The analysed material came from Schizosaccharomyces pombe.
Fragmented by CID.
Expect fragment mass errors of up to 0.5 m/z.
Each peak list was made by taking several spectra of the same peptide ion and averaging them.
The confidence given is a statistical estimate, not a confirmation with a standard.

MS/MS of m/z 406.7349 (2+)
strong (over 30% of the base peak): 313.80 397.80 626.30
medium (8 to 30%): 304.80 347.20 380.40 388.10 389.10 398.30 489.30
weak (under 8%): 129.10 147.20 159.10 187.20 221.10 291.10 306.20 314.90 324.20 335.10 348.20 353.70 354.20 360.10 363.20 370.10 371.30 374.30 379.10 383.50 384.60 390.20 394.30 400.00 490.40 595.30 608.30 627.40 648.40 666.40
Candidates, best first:
1. SVHTAVAK - firm
Order taken from the database: S1-V2, A5-V6
Ions assigned: 313.80 [y6++], 397.80 [p-H2O++], 626.30 [y6+], 304.80 [y6-H2O++], 388.10 [y4+], 489.30 [y5+], 159.10 [a2+], 627.40 [y6+ isotope], 306.20 [b3-H2O+], 324.20 [b3+], 371.30 [y4-NH3+], 666.40 [b7+], 187.20 [b2+], 608.30 [y6-H2O+], 648.40 [b7-H2O+], 490.40 [y5+ isotope], 147.20 [y1+], 129.10 [y1-H2O+], 595.30 [b6+]